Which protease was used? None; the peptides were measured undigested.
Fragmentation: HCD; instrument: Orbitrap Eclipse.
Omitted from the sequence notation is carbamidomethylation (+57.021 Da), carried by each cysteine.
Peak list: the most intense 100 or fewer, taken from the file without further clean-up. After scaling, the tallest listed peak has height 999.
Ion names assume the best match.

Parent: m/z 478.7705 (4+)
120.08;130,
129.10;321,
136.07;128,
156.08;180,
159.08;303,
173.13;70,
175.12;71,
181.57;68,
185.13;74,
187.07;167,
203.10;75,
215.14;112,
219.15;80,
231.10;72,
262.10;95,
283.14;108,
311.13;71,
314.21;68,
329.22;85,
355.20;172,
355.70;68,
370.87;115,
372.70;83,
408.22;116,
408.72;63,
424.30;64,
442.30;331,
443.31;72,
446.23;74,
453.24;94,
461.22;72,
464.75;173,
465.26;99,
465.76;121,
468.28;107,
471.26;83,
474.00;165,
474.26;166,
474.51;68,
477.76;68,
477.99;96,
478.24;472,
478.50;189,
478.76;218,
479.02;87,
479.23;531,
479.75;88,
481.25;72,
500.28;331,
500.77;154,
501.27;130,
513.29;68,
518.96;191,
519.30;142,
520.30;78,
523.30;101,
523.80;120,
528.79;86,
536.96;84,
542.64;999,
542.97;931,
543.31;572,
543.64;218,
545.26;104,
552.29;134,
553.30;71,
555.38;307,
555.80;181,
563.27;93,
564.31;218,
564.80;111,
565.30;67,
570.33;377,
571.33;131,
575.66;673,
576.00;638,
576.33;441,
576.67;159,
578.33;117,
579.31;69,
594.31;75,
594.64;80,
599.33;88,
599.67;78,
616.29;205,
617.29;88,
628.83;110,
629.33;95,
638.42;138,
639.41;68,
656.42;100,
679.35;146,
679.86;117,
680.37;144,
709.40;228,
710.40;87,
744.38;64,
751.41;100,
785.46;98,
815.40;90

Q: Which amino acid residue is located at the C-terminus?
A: It is histidine (H).

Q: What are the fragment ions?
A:
156.08  y1 +H
545.26  y5
616.29  y6 +A
744.38  y7 +K
372.70  y7++
815.40  y8 +A
408.22  y8++
464.75  y9++ +L
500.28  y10++ +A
564.31  y11++ +Q
628.83  y12++ +E
679.35  y13++ +T
453.24  y13+++
329.22  b3 +KSI
442.30  b4 +L
555.38  b5 +L
785.46  b7 +TE
481.25  y5-CH4SO
468.28  y10-CH4SO++
555.80  y11-NH3++
638.42  b6-H2O
639.41  b6-NH3
314.21  SIL internal
408.72  y8++ iso1
443.31  b4 iso1
465.26  y9++ iso1
500.77  y10++ iso1
501.27  y10++ iso2
617.29  y6 iso1
629.33  y12++ iso1
679.86  y13++ iso1

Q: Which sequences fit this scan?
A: KSILLTEQALAKAGKGM[Oxidation]H (0.99)